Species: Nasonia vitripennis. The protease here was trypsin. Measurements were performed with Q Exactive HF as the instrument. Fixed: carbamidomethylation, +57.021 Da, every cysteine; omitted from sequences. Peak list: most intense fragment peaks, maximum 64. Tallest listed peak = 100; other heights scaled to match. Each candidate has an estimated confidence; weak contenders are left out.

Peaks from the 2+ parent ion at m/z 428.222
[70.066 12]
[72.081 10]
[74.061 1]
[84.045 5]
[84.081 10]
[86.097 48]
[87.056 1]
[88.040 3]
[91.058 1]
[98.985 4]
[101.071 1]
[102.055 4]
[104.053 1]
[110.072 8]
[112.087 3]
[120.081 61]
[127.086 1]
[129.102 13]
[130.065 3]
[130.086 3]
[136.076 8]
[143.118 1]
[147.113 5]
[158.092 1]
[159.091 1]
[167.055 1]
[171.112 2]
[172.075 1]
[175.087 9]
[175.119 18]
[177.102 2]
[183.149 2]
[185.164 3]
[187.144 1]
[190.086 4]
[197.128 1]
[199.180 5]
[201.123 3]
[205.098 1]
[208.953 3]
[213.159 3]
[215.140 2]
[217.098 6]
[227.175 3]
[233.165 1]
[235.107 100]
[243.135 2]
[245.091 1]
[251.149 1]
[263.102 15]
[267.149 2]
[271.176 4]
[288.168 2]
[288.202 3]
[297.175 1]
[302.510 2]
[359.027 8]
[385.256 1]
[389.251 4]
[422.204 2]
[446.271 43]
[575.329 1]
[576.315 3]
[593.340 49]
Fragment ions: {"imm. T": 74.061, "imm. L/I": 86.097, "a1": 88.040, "imm. R-NH3": 112.087, "imm. F": 120.081, "y1-NH3": 158.092, "y1": 175.119, "FG-CO internal": 177.102, "TI-CO internal": 187.144, "TI-H2O internal": 197.128, "FG internal": 205.098, "TI internal": 215.140, "a2": 235.107, "b2-H2O": 245.091, "b2": 263.102, "y2-NH3": 271.176, "y5-H2O^2": 288.168, "y2": 288.202, "y5^2": 297.175, "y3": 389.251, "y4": 446.271, "y5-H2O": 575.329, "y5-NH3": 576.315, "y5": 593.340}
Peptide call: DFFGTIR
Probability: 99%
Close rivals: n/a
Molecular formula: C40H58N10O11
Calculated mass: 854.4287 Da
Intensity explained: 70%
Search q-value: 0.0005
Order not shown by the fragments: D1-F2